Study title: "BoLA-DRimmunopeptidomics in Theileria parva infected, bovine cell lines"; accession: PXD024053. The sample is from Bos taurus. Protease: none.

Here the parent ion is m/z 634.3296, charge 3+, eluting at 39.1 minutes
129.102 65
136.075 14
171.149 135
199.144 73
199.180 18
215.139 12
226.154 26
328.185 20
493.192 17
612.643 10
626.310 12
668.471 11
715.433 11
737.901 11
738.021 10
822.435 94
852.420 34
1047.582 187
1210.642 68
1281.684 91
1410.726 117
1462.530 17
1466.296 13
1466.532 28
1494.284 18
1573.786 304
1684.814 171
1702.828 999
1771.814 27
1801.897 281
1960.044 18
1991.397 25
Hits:
1. VVEYEAYPKPVHRQW, 99%
Modifications: none | Monoisotopic mass: 1899.9632 Da | Error: +2.0 ppm | Share of listed intensity explained: 89%
Peak labels:
129.102 65 none
136.075 14 Imm-Y
171.149 135 a2
199.144 73 b2
199.180 18 none
215.139 12 none
226.154 26 int(PK)
328.185 20 b3
493.192 17 int(EYEA)
612.643 10 none
626.310 12 y4
668.471 11 none
715.433 11 int(PKPVHR)
737.901 11 none
738.021 10 none
822.435 94 y6
852.420 34 none
1047.582 187 y8
1210.642 68 y9
1281.684 91 y10
1410.726 117 y11
1462.530 17 none
1466.296 13 none
1466.532 28 none
1494.284 18 none
1573.786 304 y12
1684.814 171 y13-H2O
1702.828 999 y13
1771.814 27 none
1801.897 281 y14
1960.044 18 none
1991.397 25 none